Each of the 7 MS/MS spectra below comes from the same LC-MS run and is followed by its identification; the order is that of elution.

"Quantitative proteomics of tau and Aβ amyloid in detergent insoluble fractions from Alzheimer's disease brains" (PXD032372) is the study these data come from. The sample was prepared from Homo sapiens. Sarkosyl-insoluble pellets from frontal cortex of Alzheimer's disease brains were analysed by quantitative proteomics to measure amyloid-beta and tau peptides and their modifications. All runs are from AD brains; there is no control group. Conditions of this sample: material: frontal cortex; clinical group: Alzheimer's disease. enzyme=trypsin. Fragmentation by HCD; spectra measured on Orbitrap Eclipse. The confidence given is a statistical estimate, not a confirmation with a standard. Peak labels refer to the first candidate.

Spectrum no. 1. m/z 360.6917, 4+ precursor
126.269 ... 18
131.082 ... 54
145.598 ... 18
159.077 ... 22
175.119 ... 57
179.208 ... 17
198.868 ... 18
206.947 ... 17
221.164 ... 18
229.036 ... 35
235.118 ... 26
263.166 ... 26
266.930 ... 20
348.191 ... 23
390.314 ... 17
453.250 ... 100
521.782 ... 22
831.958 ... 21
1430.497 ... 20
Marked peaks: 175.12 (y1+ +R) | 263.17 (y4++ +RPP) | 453.25 (y8++) | 521.78 (y9++ +H) | 348.19 (y9+++) | 159.08 (b2+ +SA) | 131.08 (a2+) | 235.12 (int. PH)
Candidate: SAAAPHPAPDRPPR (fairly confident)

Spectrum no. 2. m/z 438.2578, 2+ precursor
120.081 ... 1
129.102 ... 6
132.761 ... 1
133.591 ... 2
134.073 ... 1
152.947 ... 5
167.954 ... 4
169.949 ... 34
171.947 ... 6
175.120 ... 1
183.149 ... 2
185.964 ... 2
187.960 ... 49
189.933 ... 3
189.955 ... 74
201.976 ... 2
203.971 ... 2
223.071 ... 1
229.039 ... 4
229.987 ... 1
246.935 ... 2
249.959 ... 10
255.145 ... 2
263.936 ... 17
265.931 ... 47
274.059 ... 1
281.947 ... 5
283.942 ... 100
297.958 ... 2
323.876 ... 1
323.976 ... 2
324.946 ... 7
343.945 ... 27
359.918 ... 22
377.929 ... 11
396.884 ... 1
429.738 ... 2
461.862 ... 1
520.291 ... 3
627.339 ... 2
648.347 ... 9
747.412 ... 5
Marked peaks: 175.12 (y1+ +R) | 520.29 (y4+ +TFP) | 648.35 (y5+ +Q) | 747.41 (y6+ +V) | 255.15 (y2-NH3+) | 429.74 (parent-NH3++) | 120.08 (imm(F))
Candidate: KVQTFPR (fairly confident)

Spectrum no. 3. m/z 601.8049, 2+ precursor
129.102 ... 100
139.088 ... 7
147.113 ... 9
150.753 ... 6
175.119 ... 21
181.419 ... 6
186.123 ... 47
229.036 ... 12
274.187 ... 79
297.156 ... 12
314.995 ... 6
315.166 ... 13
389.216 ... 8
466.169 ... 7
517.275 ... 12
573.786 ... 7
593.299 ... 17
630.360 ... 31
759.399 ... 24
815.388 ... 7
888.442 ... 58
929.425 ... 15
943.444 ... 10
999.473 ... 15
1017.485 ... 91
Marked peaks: 175.12 (y1+ +R) | 274.19 (y2+ +V) | 389.22 (y3+ +D) | 517.28 (y4+ +Q) | 630.36 (y5+ +L) | 759.40 (y6+ +E) | 888.44 (y7+ +E) | 1017.49 (y8+ +E) | 186.12 (b2+ +GK) | 315.17 (b3+ +E) | 929.43 (b8+) | 999.47 (y8-H2O+) | 297.16 (b3-H2O+) | 593.30 (parent-NH3++)
Candidate: GKEEELQDVR (confident)

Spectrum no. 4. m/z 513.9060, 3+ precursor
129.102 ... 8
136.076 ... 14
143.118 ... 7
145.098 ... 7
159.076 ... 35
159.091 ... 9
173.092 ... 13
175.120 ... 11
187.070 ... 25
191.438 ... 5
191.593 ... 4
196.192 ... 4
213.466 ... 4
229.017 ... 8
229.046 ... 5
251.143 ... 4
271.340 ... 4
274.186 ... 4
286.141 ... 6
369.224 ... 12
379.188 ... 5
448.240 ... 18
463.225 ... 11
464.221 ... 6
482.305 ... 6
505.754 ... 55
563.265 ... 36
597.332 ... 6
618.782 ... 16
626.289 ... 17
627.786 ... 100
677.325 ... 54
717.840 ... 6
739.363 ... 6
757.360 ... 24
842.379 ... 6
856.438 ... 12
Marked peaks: 175.12 (y1+ +R) | 463.23 (y5+) | 626.29 (y6+ +Y) | 739.36 (y7+ +I) | 448.24 (y8++ +R) | 505.75 (y9++ +D) | 563.27 (y10++ +D) | 627.79 (y11++ +E) | 677.33 (y12++ +V) | 187.07 (b2+ +DA) | 286.14 (b3+ +V) | 618.78 (y11-H2O++) | 159.08 (a2+) | 136.08 (imm(Y))
Candidate: DAVEDDRIYGGSSR (confident)
Likely interfering peptide: TAVC(cam)DIPPR (2+, m/z 514.76): 173.09 (b2+) | 369.22 (y3+) | 482.31 (y4+) | 597.33 (y5+) | 757.36 (y6+) | 856.44 (y7+)

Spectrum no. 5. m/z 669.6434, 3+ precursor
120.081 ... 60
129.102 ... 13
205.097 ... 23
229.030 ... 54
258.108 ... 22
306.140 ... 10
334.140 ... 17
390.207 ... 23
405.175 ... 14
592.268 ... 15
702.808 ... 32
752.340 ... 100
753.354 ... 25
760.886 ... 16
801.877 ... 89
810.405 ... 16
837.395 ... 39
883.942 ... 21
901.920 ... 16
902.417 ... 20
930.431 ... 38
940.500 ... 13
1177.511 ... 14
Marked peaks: 390.21 (y3+ +QSR) | 592.27 (y5+ +SD) | 702.81 (y14++) | 752.34 (y15++ +V) | 801.88 (y16++ +V) | 837.40 (y17++ +A) | 901.92 (y18++ +E) | 930.43 (y19++ +G) | 205.10 (b2+ +FG) | 334.14 (b3+ +E) | 405.18 (b4+ +A) | 258.11 (int. GEA) | 120.08 (imm(F)) | 902.42 (y18++ isotope)
Candidate: FGEAVVARPGSGDGDSDQSR (fairly confident)

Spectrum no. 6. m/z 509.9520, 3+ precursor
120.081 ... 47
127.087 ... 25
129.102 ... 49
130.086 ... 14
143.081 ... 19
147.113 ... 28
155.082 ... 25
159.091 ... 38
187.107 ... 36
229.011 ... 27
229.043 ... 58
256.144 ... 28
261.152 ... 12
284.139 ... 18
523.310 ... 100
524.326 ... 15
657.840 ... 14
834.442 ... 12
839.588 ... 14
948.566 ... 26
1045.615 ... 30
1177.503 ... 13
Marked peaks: 147.11 (y1+ +K) | 261.15 (y2+ +N) | 948.57 (y8+) | 1045.62 (y9+ +P) | 523.31 (y9++) | 143.08 (b2+ +AA) | 129.10 (y1-H2O+) | 130.09 (y1-NH3+) | 127.09 (int. GP-CO) | 155.08 (int. GP) | 256.14 (int. PW-CO) | 284.14 (int. PW) | 159.09 (imm(W))
Candidate: AAGPWPPLHININK (fairly confident)

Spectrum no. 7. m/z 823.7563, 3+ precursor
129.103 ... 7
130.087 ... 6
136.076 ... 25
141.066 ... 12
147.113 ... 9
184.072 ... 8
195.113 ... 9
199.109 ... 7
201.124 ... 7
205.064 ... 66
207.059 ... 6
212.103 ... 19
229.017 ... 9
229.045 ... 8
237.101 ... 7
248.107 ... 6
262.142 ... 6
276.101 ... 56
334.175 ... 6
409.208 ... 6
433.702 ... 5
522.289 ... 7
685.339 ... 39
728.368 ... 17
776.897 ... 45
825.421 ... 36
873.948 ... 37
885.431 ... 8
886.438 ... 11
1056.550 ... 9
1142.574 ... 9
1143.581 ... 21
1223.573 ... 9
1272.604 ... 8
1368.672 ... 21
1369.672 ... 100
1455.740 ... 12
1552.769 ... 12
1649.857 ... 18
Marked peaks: 147.11 (y1+ +K) | 1455.74 (y13+) | 728.37 (y13++) | 1552.77 (y14+ +P) | 776.90 (y14++) | 1649.86 (y15+ +P) | 825.42 (y15++) | 873.95 (y16++ +P) | 334.18 (b3+ +VAY) | 129.10 (y1-H2O+) | 130.09 (y1-NH3+) | 136.08 (imm(Y))
Candidate: VAYIEFPPPPPLDADQIESDKK (fairly confident)
Likely interfering peptide: M(ox)GAPESGLAEYLFDK (2+, m/z 822.38): 205.06 (b2+) | 276.10 (b3+) | 409.21 (y3+) | 522.29 (y4+) | 885.43 (y7+) | 1142.57 (y10+) | 1368.67 (y12+)